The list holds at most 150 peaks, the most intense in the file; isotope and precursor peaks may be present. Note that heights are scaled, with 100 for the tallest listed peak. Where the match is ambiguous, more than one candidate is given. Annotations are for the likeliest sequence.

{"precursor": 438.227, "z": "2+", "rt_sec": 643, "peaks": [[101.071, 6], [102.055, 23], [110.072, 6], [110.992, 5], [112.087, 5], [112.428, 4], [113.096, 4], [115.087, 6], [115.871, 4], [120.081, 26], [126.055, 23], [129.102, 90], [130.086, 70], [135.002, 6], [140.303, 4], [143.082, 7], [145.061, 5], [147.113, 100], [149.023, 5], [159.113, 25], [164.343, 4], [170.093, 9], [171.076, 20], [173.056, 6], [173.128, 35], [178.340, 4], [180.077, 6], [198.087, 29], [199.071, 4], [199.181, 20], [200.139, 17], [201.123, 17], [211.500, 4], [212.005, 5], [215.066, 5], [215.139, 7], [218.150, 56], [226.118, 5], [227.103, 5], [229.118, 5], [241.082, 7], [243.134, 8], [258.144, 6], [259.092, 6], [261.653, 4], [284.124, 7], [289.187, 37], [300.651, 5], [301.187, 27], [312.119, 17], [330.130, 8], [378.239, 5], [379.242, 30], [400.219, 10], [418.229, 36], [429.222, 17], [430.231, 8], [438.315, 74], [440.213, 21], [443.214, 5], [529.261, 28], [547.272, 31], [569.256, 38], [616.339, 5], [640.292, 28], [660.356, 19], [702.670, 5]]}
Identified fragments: 147.113 y1 +K, 218.150 y2 +A, 289.187 y3 +A, 418.229 y4 +E, 547.272 y5 +E, 660.356 y6 +L, 129.102 y1-H2O, 130.086 y1-NH3, 200.139 y2-H2O, 201.123 y2-NH3, 400.219 y4-H2O, 529.261 y5-H2O, 198.087 b2-H2O, 199.071 b2-NH3, 440.213 b4-H2O, 569.256 b5-H2O, 640.292 b6-H2O, 101.071 a1, 301.187 a3, 429.222 precursor-H2O(2+), 115.087 internal AA-CO, 143.082 internal AA, 215.139 internal LE-CO, 241.082 internal EE-H2O, 243.134 internal LE, 259.092 internal EE, 312.119 internal EEA-H2O, 330.130 internal EEA, 443.214 internal LEEA, 102.055 imm(E)
Match: QSLEEAAK (prob. 0.90)
Formula: C36H62N10O15 | Calculated mass: 874.4396 Da | Share of listed intensity explained: 66% | Cleavages seen: 6 of 7 | Order not shown by the fragments: Q1-S2

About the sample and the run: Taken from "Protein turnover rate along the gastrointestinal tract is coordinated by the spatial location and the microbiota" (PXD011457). Material from Mus musculus was analysed. Recorded for this sample: treatment: germ-free. Digested with trypsin. Fragmentation method: HCD.